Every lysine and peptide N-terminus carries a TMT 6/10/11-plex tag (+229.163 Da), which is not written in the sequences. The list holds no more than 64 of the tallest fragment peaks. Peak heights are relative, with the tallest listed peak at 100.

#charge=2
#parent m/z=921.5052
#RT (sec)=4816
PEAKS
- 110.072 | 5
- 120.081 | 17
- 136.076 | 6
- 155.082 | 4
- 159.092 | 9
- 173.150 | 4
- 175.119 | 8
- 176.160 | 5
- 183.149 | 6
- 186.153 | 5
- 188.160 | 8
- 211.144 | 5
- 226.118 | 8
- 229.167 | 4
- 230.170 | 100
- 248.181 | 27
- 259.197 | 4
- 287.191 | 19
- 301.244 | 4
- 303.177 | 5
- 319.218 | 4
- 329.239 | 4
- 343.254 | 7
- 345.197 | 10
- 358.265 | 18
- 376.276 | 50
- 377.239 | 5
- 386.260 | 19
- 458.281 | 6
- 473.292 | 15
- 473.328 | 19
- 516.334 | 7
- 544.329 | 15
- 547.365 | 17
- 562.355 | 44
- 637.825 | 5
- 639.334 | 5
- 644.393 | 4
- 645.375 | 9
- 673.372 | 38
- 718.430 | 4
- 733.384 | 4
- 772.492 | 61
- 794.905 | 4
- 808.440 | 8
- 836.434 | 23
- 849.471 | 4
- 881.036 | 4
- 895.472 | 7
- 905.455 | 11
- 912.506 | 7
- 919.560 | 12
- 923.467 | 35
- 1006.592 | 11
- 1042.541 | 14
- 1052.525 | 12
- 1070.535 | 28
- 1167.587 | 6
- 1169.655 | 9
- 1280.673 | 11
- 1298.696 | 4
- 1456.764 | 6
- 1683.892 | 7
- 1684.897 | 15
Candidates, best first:
1. GVSAEYSFPIWK (0.99)
Calculated mass: 1841.0129 Da | Error: -9.3 ppm | Bonds covered: 11 of 11 | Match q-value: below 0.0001 | Protein: Sorting and assembly machinery component 50 homolog (SAMM50, F6WBL7) | Position in protein: 210-221 | Measured neutral mass: 1840.996 Da
Peak labels: 120.081 (Imm-F) | 136.076 (Imm-Y) | 159.092 (Imm-W) | 183.149 (int(PI-28)) | 211.144 (int(PI)) | 230.170 (cleaved tag) | 259.197 (a1) | 287.191 (b1) | 358.265 (a2) | 376.276 (y1) | 386.260 (b2) | 473.292 (b3) | 516.334 (a4) | 544.329 (b4) | 562.355 (y2) | 645.375 (a5) | 673.372 (b5) | 772.492 (y4) | 808.440 (a6) | 836.434 (b6) | 895.472 (a7) | 905.455 (b7-18) | 912.506 (precursor-18(2+)) | 919.560 (y5) | 923.467 (b7) | 1006.592 (y6) | 1042.541 (a8) | 1052.525 (b8-18) | 1070.535 (b8) | 1167.587 (b9) | 1169.655 (y7) | 1280.673 (b10) | 1298.696 (y8) | 1456.764 (y10)

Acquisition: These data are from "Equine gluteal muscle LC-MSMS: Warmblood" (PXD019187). Species sampled: Equus caballus. Sample conditions: strain: Warmblood; material: gluteus medius muscle; mixed groups: myofibrillar myopathy and control horses in one TMT10 set; extract: RIPA buffer protein extract, tryptic peptides. The digestion used trypsin. Instrument = Q Exactive HF.